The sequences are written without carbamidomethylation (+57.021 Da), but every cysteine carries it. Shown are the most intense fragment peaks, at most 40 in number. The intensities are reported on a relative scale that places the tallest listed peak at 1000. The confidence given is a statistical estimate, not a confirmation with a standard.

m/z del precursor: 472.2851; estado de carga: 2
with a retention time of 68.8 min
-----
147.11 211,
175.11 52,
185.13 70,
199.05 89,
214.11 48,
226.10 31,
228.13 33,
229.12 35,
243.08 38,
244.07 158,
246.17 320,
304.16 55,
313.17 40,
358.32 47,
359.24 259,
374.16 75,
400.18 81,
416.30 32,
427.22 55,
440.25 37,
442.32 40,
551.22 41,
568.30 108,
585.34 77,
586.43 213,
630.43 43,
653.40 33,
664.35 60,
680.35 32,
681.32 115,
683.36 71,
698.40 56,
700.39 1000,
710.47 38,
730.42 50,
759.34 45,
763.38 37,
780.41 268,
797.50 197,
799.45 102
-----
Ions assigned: y1 +K at 147.11 | y2 +V at 246.17 | y3 +L at 359.24 | y5 +NI at 586.43 | y6 +N at 700.39 | y7 +V at 799.45 | y7^2+ at 400.18 | b3 +SGV at 244.07 | b6 +NNI at 585.34 | b7 +L at 698.40 | b8 +V at 797.50 | y2-18 at 228.13 | y2-17 at 229.12 | y6-17 at 683.36 | b3-18 at 226.10 | b6-17 at 568.30 | b7-18 at 680.35 | b7-17 at 681.32 | b8-17 at 780.41
Proposed sequence: SGVNNILVK
Conf.: 0.99
Modifications: none; Elemental formula: C41H74N12O13; Precursor error: +6.2 ppm; Share of listed intensity explained: 77%; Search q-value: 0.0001; Precursor neutral mass: 942.556 Da; Order not fixed by the main ion series: S1-G2, N5-I6

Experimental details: This one is from Leishmania donovani. Sample conditions: strain: HU3; material: promastigote cells; time: mid-logarithmic growth phase; medium: RPMI with 10% fetal bovine serum and hemin. Proteins were cut into peptides with trypsin. The spectra were recorded on LTQ Orbitrap Velos. Fragments were measured at unit resolution, so match them within 0.5 m/z.